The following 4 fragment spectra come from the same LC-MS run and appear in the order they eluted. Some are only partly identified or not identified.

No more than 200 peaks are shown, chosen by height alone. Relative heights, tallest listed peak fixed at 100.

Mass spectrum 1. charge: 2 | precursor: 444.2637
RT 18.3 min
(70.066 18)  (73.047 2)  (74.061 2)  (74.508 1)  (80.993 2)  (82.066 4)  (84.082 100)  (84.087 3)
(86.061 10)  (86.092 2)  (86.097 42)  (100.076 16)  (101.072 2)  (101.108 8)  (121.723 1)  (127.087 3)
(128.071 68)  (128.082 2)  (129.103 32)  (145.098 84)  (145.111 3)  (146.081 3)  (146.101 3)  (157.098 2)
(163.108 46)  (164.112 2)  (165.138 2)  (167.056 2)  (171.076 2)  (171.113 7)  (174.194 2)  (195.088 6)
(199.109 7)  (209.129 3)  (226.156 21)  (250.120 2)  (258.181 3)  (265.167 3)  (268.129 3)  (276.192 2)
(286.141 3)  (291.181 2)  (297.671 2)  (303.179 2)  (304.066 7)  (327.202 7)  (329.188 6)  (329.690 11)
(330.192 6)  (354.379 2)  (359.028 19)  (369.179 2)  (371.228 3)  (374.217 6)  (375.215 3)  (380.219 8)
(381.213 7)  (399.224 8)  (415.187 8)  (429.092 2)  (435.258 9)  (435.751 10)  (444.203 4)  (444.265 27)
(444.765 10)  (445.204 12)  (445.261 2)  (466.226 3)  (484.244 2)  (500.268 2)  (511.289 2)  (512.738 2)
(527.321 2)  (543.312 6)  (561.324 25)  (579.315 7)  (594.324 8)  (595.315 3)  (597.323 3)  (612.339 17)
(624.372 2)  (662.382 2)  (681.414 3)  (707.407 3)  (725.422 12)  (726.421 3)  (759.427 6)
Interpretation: unidentified

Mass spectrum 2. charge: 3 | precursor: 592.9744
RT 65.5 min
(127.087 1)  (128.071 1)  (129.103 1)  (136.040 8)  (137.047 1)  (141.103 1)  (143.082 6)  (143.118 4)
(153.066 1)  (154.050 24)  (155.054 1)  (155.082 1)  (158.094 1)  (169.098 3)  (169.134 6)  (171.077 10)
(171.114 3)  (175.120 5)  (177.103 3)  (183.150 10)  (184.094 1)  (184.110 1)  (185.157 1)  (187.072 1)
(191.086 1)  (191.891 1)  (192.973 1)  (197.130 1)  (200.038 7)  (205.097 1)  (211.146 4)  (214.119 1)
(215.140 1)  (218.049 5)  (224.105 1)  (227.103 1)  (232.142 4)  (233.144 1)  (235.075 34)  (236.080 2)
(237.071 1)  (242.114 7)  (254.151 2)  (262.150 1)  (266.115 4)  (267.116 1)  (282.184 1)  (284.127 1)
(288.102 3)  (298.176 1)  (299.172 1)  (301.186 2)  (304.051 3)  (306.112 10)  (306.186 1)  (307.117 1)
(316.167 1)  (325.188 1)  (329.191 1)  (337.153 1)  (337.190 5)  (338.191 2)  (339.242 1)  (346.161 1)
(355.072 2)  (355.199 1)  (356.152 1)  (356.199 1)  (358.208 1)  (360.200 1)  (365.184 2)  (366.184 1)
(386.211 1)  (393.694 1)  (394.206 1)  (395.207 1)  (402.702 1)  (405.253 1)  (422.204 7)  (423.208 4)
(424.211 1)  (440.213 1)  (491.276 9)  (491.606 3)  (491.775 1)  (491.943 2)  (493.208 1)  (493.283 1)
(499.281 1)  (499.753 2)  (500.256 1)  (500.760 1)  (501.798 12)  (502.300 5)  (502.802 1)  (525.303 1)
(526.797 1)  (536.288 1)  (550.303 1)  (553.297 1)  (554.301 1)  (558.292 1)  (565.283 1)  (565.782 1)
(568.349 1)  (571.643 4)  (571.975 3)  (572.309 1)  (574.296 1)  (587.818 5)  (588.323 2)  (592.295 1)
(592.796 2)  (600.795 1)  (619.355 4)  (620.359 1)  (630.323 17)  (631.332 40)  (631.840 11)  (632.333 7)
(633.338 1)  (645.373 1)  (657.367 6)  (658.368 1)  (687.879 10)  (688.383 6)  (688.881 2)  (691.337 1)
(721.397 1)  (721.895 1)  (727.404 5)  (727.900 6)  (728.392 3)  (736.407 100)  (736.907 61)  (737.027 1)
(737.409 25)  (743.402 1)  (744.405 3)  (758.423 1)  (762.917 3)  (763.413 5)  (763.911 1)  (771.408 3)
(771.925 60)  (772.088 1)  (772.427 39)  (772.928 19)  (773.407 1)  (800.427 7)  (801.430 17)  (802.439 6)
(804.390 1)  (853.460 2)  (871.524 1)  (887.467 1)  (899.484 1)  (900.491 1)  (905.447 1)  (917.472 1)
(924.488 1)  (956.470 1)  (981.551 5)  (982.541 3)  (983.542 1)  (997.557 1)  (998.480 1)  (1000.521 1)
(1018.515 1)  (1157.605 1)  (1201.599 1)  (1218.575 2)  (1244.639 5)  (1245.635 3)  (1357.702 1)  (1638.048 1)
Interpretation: SM[Oxidation]APISGDNIRPFISR
Conf.: 0.99
Other candidates: -
Peak assignments:
ion	m/z
y1 +R	175.120
y2 +S	262.150
y5 +PFI	619.355
y8^2 +NIR	501.798
y10^2 +GD	587.818
y11^2 +S	631.332
y12^2 +I	687.879
y13^2 +P	736.407
y13^3	491.276
y14^2 +A	771.925
b2 +SM[Oxidation]	235.075
b3 +A	306.112
y1-NH3	158.094
y3-NH3	358.208
y6-NH3	758.423
y7-NH3	871.524
y8-NH3^2	493.283
y9-H2O^2	550.303
y10-NH3	1157.605
y11-NH3	1244.639
y13-H2O^2	727.404
y13-NH3^2	727.900
y14-H2O^2	762.917
y14-NH3^2	763.413
b2-CH4SO	171.077
b3-CH4SO	242.114
b3-H2O	288.102
precursor-CH4SO^3	571.643
int AP-CO	141.103
int AP	169.098
int PI-CO	183.150
int PI	211.146
int API	282.184
int PIS	298.176
int PISG	355.199
b2 M+1	236.080
b3 M+1	307.117
y13^3 M+1	491.606
y13^3 M+2	491.943
y8^2 M+1	502.300
y8^2 M+2	502.802
precursor-CH4SO^3 M+1	571.975
precursor-CH4SO^3 M+2	572.309
y10^2 M+1	588.323
y5 M+1	620.359
y12^2 M+1	688.383
y12^2 M+2	688.881
y13^2 M+1	736.907
y13^2 M+2	737.409
y14-NH3^2 M+1	763.911
y14^2 M+1	772.427
y14^2 M+2	772.928
y11-NH3 M+1	1245.635

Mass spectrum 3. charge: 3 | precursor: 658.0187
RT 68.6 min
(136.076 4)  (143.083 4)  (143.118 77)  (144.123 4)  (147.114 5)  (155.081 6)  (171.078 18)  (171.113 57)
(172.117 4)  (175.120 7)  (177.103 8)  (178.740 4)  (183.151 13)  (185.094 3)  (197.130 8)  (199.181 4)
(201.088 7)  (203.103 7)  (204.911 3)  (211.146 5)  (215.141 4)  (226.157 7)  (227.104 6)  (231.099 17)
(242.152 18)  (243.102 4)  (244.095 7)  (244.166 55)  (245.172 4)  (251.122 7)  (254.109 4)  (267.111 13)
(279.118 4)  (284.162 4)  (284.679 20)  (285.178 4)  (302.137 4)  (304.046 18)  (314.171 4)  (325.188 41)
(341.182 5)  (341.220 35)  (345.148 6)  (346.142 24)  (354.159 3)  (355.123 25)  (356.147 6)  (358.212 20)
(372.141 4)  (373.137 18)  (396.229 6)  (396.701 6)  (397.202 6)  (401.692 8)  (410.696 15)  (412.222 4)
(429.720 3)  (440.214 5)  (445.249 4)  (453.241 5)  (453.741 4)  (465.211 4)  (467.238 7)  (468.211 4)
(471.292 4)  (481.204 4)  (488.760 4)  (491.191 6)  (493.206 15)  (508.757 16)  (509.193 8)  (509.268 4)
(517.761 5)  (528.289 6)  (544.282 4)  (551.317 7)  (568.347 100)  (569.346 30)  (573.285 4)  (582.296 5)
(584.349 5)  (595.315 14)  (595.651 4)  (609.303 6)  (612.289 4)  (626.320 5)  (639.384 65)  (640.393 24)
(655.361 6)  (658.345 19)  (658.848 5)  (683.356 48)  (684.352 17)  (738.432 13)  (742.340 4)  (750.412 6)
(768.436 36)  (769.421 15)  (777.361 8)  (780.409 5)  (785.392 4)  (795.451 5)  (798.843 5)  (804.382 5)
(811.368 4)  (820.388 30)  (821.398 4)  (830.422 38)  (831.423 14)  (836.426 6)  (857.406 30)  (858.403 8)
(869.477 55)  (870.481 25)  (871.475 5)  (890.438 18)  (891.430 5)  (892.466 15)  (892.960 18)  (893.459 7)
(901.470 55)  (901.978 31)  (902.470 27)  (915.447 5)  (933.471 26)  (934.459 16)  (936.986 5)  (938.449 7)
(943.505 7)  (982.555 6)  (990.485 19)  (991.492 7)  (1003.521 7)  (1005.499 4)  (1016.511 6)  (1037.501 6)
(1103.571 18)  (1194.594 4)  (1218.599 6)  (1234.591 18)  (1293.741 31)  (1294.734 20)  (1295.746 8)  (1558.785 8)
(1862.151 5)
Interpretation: VAP[Oxidation]EEHPTLLTEAPLNPK
Conf.: 0.55
Other candidates: VAPEEH[Oxidation]PTLLTEAPLNPK (confidence 0.15)
The doubt is over which residue is modified.
Peak assignments (top candidate):
ion	m/z
y1 +K	147.114
y2 +P	244.166
y3 +N	358.212
y4 +L	471.292
y5 +P	568.347
y5^2	284.679
y6 +A	639.384
y7 +E	768.436
y8 +T	869.477
y9 +L	982.555
y12 +PTL	1293.741
y16^2	901.470
y17^2 +A	936.986
b2 +VA	171.113
b3 +P[Oxidation]	284.162
b9	990.485
b10 +L	1103.571
y2-H2O	226.157
y3-NH3	341.182
y5-NH3	551.317
y7-H2O	750.412
y15-NH3^2	836.426
y16-H2O^2	892.466
a2	143.118
int PL-CO	183.151
int AP[Oxidation]	185.094
int TL-H2O	197.130
int EA	201.088
int TE-CO	203.103
int PL	211.146
int TL	215.141
int TE	231.099
int EH	267.111
int TEA	302.137
int PLN	325.188
int P[Oxidation]EE	372.141
int EHPT	465.211
int EEHP	493.206
a2 M+1	144.123
b2 M+1	172.117
y2 M+1	245.172
y5^2 M+1	285.178
y5 M+1	569.346
y6 M+1	640.393
y8 M+1	870.481
y16-H2O^2 M+1	892.960
y16-H2O^2 M+2	893.459
y16^2 M+1	901.978
b9 M+1	991.492
y12 M+1	1294.734
y12 M+2	1295.746

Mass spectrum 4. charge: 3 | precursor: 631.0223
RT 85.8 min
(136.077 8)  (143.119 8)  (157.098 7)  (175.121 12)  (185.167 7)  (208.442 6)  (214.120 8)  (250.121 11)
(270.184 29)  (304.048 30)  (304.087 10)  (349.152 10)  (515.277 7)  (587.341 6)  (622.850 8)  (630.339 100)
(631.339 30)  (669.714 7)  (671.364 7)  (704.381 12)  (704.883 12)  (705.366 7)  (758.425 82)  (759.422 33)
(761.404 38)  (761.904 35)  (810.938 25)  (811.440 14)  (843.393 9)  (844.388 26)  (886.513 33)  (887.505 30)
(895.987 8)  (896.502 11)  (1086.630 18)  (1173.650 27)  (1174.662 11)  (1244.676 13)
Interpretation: VGLVNYASTVKPEFPLR isolated at M+1
Conf.: 0.99
Other candidates: -
Peak assignments:
ion	m/z
y1 +R	175.121
y6	758.425
y7 +K	886.513
y9 +TV	1086.630
y10 +S	1173.650
y10^2	587.341
y11 +A	1244.676
y11^2	622.850
y12^2 +Y	704.381
y13^2 +N	761.404
y14^2 +V	810.938
y16^2 +GL	895.987
b2 +VG	157.098
b3 +L	270.184
b13-NH3^2	671.364
int VN	214.120
int NYA	349.152
immonium Y	136.077
y12^2 M+1	704.883
y6 M+1	759.422
y13^2 M+1	761.904
y14^2 M+1	811.440
y10 M+1	1174.662

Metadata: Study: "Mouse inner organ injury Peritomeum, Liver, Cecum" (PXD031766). The sample originates from Mus musculus. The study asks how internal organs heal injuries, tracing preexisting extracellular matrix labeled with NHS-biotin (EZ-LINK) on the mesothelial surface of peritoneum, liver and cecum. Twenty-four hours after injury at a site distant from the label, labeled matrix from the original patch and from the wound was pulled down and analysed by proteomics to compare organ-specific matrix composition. Experimental condition: strain: C57BL/6J; genotype: wild type; material: peritoneum; site: original labeled patch; treatment: surface matrix labeling with NHS-biotin and distant injury; time: 24 hours post injury; extract: streptavidin pulldown of biotin-labeled matrix. The digestion used trypsin. The fragmentation method was HCD, and the measurements were made on Q Exactive HF.